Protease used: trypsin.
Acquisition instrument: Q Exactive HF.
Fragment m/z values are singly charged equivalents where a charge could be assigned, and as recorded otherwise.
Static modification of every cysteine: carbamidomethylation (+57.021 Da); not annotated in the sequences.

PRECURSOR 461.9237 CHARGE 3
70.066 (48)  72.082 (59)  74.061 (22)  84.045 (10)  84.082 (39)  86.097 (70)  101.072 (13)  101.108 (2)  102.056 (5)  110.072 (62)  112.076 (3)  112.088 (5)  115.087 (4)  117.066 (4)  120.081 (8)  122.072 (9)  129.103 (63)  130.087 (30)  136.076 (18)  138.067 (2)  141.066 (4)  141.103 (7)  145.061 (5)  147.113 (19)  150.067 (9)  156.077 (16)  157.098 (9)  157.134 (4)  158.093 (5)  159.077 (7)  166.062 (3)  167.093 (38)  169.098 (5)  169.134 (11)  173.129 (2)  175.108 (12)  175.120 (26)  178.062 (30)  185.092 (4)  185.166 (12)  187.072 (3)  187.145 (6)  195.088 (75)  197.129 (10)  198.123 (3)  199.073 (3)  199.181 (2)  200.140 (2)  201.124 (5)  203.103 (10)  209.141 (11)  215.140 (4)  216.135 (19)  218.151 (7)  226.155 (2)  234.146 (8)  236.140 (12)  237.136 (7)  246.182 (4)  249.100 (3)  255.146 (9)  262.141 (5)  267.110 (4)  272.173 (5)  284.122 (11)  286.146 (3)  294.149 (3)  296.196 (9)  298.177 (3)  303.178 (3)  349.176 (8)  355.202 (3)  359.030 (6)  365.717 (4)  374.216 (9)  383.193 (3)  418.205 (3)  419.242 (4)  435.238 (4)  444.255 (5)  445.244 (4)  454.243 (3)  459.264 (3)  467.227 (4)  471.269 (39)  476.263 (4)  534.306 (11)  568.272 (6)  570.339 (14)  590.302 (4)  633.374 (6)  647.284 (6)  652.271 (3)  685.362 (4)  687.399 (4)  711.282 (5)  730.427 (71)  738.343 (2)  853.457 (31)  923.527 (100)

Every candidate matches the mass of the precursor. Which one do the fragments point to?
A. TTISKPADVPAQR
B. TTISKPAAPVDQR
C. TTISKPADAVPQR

The answer is A. Tally of matched b and y ions: 9 for A, 6 for B and 6 for C.

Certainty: very high
Peak labels: imm(P) 70.066 | imm(V) 72.082 | a1 74.061 | imm(Q-NH3) 84.045 | imm(K-NH3) 84.082 | imm(L/I) 86.097 | imm(Q) 101.072 | imm(K) 101.108 | imm(R-NH3) 112.088 | y1-NH3 158.093 | a2 175.108 | y1 175.120 | b2-H2O 185.092 | b2 203.103 | y4^2+ 236.140 | b3-H2O 298.177 | y2 303.178 | y3 374.216 | PADV internal 383.193 | y4-NH3 454.243 | y4 471.269 | y5 570.339 | y6 685.362 | y8 853.457